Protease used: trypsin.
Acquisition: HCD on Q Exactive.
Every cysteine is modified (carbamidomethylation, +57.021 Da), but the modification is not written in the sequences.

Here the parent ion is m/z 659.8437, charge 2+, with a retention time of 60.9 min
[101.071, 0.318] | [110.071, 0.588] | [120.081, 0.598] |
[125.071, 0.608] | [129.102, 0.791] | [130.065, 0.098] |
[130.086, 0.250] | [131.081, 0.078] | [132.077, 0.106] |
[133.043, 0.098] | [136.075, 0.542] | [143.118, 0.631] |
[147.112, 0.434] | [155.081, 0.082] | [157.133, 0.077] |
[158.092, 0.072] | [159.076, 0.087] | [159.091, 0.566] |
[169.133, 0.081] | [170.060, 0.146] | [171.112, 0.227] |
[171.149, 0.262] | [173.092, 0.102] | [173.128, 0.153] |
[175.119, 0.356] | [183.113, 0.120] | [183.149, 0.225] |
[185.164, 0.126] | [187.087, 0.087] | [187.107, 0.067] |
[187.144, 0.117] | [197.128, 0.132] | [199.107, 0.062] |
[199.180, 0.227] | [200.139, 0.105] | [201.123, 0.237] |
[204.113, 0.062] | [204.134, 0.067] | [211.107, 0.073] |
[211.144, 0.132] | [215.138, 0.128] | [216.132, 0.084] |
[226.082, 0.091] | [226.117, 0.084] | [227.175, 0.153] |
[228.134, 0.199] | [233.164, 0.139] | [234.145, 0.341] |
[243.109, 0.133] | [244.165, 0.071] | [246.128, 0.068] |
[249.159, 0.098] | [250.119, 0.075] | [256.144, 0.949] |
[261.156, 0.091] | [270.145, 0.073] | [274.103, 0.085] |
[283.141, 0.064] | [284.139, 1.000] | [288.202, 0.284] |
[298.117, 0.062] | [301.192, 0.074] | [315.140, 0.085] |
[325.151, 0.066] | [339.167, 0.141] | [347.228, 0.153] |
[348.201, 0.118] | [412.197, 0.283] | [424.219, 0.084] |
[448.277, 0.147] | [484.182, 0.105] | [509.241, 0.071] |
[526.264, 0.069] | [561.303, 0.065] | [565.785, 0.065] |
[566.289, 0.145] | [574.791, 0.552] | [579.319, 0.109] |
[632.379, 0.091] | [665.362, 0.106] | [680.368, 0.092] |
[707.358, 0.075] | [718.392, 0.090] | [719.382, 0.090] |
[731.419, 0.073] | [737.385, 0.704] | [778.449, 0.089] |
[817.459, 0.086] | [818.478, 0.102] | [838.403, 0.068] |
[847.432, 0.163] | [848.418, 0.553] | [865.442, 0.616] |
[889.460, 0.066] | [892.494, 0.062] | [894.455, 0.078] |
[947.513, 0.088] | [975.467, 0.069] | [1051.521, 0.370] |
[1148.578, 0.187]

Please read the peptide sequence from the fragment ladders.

The precursor m/z of 659.8437 at charge 2+ translates to a neutral mass of 1317.673 Da.

y series, reading in from the C-terminus, initial value water plus a proton (19.018):
y1 147.112: +128.094 = K
y2 234.145: +87.033 = S
y3 347.228: +113.083 = L/I
y4 448.277: +101.049 = T
y5 579.319: +131.042 = M
y6 680.368: +101.049 = T
y7 737.385: +57.017 = G
y8 865.442: +128.057 = Q
y9 1051.521: +186.079 = W
y10 1148.578: +97.057 = P
Between the last y ion and the whole peptide (MH+): 170.10 = possibly A + V, or G + L/I (order not shown)

Putting the steps together: <170.10>PWQGTMTLSK. This is not a full sequence. Each L may be isoleucine.

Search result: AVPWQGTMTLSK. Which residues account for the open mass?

170.10: AV, 170.106 by calculation
Calculated mass 1317.675 Da; observed 1317.673 Da.

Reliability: high
Ions assigned: 147.11 = y1 +K, 234.15 = y2 +S, 347.23 = y3 +L, 448.28 = y4 +T, 579.32 = y5 +M, 680.37 = y6 +T, 737.39 = y7 +G, 865.44 = y8 +Q, 1051.52 = y9 +W, 526.26 = y9^2+, 1148.58 = y10 +P, 574.79 = y10^2+, 171.11 = b2 +AV, 129.10 = y1-H2O, 130.09 = y1-NH3, 216.13 = y2-H2O, 561.30 = y5-H2O, 847.43 = y8-H2O, 848.42 = y8-NH3, 424.22 = y8-H2O^2+, 565.79 = y10-H2O^2+, 143.12 = a2, 412.20 = PWQ internal, 101.07 = imm(Q), 159.09 = imm(W)